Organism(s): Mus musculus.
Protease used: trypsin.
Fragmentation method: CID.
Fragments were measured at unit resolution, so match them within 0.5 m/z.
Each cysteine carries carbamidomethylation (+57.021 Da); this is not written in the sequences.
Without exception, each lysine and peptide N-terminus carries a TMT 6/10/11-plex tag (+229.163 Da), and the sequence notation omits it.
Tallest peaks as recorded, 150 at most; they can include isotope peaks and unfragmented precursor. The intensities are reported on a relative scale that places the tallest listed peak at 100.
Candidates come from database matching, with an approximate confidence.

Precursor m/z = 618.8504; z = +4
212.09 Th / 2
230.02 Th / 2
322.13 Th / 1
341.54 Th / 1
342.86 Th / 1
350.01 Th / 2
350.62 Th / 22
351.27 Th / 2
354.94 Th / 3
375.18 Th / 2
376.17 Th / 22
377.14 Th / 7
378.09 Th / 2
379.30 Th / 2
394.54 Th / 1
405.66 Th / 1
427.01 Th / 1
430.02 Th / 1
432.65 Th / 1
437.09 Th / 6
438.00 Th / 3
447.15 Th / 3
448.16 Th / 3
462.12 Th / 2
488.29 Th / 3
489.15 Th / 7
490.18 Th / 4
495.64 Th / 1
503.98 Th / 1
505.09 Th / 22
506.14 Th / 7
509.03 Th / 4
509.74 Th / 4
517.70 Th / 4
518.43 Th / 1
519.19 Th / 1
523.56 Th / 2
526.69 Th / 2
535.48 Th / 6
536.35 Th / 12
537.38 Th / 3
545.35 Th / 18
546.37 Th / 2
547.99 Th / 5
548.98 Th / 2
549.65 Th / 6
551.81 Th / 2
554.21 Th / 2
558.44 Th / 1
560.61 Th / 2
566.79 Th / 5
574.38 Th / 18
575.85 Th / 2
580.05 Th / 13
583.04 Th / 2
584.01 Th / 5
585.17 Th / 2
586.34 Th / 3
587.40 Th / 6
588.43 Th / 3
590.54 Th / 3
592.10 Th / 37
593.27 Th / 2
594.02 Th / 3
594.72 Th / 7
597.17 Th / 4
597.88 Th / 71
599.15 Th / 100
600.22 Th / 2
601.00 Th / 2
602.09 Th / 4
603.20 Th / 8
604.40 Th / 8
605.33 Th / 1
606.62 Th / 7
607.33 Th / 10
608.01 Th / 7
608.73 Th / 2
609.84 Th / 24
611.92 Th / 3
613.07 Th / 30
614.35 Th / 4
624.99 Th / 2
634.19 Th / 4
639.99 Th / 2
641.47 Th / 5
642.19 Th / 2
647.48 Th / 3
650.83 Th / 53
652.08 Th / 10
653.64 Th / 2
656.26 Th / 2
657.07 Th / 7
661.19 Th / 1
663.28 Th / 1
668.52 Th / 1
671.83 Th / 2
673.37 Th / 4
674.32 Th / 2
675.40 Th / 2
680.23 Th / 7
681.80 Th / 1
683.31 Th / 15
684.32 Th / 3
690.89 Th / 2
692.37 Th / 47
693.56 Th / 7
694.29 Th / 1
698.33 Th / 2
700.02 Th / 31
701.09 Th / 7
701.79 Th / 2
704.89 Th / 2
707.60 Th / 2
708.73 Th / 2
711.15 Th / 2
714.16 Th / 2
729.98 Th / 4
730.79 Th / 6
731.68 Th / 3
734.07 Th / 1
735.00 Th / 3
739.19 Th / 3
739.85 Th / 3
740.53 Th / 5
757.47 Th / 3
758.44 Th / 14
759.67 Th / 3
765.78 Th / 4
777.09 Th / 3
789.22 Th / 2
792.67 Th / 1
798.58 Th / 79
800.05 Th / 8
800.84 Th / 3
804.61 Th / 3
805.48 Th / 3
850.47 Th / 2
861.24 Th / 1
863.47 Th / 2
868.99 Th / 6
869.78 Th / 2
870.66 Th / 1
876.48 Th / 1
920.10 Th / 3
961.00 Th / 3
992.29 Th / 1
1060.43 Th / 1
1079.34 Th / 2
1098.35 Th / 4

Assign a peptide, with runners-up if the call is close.
KIDGAEPLTPQETEEK (prob. 0.99)

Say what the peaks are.
350.62 = b2++; 376.17 = y1; 377.14 = y1 M+1; 505.09 = y2; 506.14 = y2 M+1; 545.35 = y7++; 634.19 = y3; 652.08 = y9++; 683.31 = b2-NH3 or b9-H2O++; 692.37 = b9++

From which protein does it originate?
SWI/SNF-related matrix-associated actin-dependent regulator of chromatin subfamily A member 1 (Smarca1, Q6PGB8), residues 826 to 841.

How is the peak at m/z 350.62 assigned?
mz=350.62; ion=b2++; description=the first 2 residues (KI), charge 2+

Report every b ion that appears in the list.
b2 and b9.

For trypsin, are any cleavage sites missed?
The number of missed sites is 1: after K1.